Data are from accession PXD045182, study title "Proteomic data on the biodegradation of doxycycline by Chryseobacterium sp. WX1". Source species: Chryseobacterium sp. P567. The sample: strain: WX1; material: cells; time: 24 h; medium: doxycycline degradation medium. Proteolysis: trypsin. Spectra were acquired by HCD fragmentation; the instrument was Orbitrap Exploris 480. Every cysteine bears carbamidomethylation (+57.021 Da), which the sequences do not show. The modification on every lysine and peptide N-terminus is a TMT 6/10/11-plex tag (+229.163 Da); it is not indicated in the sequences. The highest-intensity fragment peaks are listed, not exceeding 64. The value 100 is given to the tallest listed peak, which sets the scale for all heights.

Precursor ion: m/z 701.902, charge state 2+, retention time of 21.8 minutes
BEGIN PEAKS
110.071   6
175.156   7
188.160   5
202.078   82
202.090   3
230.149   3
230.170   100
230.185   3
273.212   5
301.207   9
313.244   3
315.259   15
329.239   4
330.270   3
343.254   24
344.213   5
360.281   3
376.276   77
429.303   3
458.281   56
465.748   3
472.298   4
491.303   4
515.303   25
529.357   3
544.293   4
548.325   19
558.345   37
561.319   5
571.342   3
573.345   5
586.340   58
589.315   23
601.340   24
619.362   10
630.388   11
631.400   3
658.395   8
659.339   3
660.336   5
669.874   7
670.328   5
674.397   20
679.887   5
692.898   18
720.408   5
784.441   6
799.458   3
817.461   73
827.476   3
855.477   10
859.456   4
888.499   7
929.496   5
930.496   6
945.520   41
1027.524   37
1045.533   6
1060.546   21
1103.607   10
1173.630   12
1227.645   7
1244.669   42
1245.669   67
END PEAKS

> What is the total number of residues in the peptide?
It has 10 residues.

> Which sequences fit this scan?
LDGAPTAGDK 99%

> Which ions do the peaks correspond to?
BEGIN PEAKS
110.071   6 [?]
175.156   7 [?]
188.160   5 [?]
202.078   82 [?]
202.090   3 [?]
230.149   3 [?]
230.170   100 [cleaved tag]
230.185   3 [?]
273.212   5 [?]
301.207   9 [?]
313.244   3 [?]
315.259   15 [a(1)+]
329.239   4 [?]
330.270   3 [?]
343.254   24 [b(1)+]
344.213   5 [?]
360.281   3 [?]
376.276   77 [y(1)+]
429.303   3 [?]
458.281   56 [b(2)+]
465.748   3 [?]
472.298   4 [?]
491.303   4 [y(2)+]
515.303   25 [b(3)+]
529.357   3 [?]
544.293   4 [?]
548.325   19 [y(3)+]
558.345   37 [a(4)+]
561.319   5 [?]
571.342   3 [?]
573.345   5 [?]
586.340   58 [b(4)+]
589.315   23 [?]
601.340   24 [?]
619.362   10 [y(4)+]
630.388   11 [?]
631.400   3 [?]
658.395   8 [?]
659.339   3 [?]
660.336   5 [?]
669.874   7 [?]
670.328   5 [?]
674.397   20 [?]
679.887   5 [?]
692.898   18 [parent-H2O++]
720.408   5 [y(5)+]
784.441   6 [b(6)+]
799.458   3 [y(6)-H2O+]
817.461   73 [y(6)+]
827.476   3 [?]
855.477   10 [b(7)+]
859.456   4 [?]
888.499   7 [y(7)+]
929.496   5 [?]
930.496   6 [?]
945.520   41 [y(8)+]
1027.524   37 [b(9)+]
1045.533   6 [?]
1060.546   21 [y(9)+]
1103.607   10 [?]
1173.630   12 [?]
1227.645   7 [?]
1244.669   42 [?]
1245.669   67 [?]
END PEAKS

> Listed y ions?
y1, y2, y3, y4, y5, y6, y7, y8 and y9.

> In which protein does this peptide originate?
Translation initiation factor IF-2 (infB, A0A411DR33, Chryseobacterium indologenes), residues 730 to 739 (shared; other genes: 1).

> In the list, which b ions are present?
b1, b2, b3, b4, b6, b7 and b9.